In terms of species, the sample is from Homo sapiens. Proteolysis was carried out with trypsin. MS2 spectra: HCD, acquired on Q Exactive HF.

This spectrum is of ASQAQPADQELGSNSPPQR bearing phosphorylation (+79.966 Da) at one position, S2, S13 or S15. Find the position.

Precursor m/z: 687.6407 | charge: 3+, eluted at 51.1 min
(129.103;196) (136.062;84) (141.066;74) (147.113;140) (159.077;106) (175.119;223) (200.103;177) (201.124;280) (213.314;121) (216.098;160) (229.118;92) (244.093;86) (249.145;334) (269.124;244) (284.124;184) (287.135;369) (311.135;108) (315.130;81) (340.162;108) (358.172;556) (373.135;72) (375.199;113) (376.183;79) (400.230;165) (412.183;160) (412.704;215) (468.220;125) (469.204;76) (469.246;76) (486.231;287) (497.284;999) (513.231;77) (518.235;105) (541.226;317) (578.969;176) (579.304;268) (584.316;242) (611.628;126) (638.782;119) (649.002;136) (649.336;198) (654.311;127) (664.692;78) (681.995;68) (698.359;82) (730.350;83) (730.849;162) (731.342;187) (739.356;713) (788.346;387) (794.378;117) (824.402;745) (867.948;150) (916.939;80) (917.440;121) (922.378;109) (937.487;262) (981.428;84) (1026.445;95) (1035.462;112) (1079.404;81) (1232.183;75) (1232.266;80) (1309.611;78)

S13 bears the modification, and the peptide is ASQAQPADQELGS[Phospho]NSPPQR. Localization to S13 is in line with y5 at 584.316 and y6 at 698.359; localization to S15 is not. Ion evidence (b3 at 287.135, b4 at 358.172 and y14++ at 788.346) fits S13, not S2.

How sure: very strong, 99%
Peak labels:
| m/z | ion |
|---|---|
| 141.066 | b2-H2O |
| 159.077 | b2 |
| 175.119 | y1 |
| 200.103 | internal QA |
| 216.098 | internal SQ |
| 244.093 | internal DQ |
| 249.145 | y4++ |
| 269.124 | b3-H2O |
| 284.124 | internal PAD |
| 287.135 | b3 |
| 315.130 | internal ADQ |
| 340.162 | b4-H2O |
| 358.172 | b4 |
| 373.135 | internal DQE |
| 400.230 | y3 |
| 412.183 | internal QPAD |
| 412.704 | y8-H3PO4++ |
| 468.220 | b5-H2O |
| 469.204 | b5-NH3 |
| 469.246 | y9-H3PO4++ |
| 486.231 | b5 |
| 497.284 | y4 |
| 518.235 | y9++ |
| 541.226 | internal PADQE |
| 584.316 | y5 |
| 654.311 | internal PADQEL |
| 698.359 | y6 |
| 739.356 | y14-H3PO4++ |
| 788.346 | y14++ |
| 824.402 | y8-H3PO4 |
| 922.378 | y8 |
| 937.487 | y9-H3PO4 |
| 1026.445 | b10 |
| 1035.462 | y9 |
| 1309.611 | y12-H3PO4 |